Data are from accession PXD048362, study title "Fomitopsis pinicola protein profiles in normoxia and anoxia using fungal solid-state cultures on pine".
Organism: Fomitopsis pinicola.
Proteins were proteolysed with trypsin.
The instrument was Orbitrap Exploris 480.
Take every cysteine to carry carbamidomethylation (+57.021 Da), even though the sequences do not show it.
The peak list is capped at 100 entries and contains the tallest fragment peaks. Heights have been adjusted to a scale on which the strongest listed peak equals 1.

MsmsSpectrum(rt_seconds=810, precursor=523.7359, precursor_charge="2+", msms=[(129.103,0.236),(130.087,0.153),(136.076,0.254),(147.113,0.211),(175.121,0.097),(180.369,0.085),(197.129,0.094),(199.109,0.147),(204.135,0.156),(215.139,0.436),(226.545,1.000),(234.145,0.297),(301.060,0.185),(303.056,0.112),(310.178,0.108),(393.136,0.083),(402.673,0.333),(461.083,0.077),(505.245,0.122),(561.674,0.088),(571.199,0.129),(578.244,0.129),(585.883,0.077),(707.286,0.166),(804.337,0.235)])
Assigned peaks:
147.11 y1 +K
234.15 y2 +S
578.24 y6
707.29 y7 +E
804.34 y8 +P
402.67 y8²⁺
129.10 y1-H2O
130.09 y1-NH3
215.14 a2
571.20 int(PEGDGD)
Proposed peptide: ELPEGDGDSK
Confidence in the match: very strong, 99%
Runners-up: none in contention
Mass error: +0.8 ppm | Matched intensity: 46% | Backbone bonds with an ion: 5 of 9 | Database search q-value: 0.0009 | Order not shown by the fragments: E1-L2, G5-D8